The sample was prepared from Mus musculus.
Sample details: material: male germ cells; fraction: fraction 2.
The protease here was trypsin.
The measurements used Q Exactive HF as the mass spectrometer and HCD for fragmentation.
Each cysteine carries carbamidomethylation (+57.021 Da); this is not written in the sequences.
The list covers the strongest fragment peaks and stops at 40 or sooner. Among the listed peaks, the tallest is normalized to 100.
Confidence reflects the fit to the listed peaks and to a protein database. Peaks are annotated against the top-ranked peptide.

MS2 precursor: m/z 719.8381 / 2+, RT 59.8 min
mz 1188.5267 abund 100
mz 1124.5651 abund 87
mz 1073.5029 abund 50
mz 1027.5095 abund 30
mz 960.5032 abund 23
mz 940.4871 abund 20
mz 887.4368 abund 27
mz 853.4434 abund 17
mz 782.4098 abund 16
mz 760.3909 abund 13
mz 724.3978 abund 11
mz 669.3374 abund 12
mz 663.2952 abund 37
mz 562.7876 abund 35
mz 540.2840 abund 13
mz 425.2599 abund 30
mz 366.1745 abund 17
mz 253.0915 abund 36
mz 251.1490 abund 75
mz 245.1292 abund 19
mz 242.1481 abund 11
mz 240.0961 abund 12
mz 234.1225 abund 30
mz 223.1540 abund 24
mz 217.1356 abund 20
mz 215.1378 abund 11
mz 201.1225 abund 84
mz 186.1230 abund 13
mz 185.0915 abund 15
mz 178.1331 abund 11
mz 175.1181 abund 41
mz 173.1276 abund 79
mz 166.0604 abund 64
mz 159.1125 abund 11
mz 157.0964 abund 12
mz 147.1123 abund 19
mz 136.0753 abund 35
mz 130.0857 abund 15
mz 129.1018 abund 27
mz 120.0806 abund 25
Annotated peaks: 1188.5267 y10, 251.1490 b2, 1073.5029 y9, 175.1181 y1, 663.2952 y11++, 136.0753 imm Y, 887.4368 y7, 120.0806 imm F, 223.1540 a2, 366.1745 b3
Ranked matches:
- IHN[Deamidated]GESMAYLFR: 0.90
Molecular formula: C64H95N17O19S
Theoretical neutral mass: 1437.6711 Da
Error: -6.6 ppm
Share of listed intensity explained: 35%
Bond coverage: 5 of 11
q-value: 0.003
Protein: Phosphoribosyl pyrophosphate synthase-associated protein 1 (Prpsap1, Q9D0M1)
Location: 339-350
Observed mass: 1437.662 Da
Order not shown by the fragments: G4-E5, S6-F11